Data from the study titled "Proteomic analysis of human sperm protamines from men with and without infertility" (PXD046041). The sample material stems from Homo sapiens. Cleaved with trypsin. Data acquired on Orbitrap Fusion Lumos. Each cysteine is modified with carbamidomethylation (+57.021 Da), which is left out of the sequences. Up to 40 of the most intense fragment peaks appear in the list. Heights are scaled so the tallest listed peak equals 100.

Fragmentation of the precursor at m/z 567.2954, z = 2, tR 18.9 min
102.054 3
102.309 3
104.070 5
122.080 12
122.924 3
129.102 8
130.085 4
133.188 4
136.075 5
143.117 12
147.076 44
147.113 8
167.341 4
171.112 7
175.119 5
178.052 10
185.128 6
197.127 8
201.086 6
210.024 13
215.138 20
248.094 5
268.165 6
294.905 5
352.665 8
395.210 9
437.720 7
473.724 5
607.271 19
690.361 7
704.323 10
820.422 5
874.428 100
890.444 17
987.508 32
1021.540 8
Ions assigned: 147.076 = y2 +AG; 607.271 = b5; 704.323 = b6 +P; 352.665 = b6 2+; 874.428 = b8 +IG; 437.720 = b8 2+; 987.508 = b9 +I; 143.117 = internal-IG-CO; 171.112 = internal-IG; 185.128 = internal-IA; 201.086 = internal-EA; 268.165 = internal-PIG; 102.054 = Imm-E; 136.075 = Imm-Y
Best hit: KYEADPIGIAG
Confidence in the match: likely, 70%
Next best: none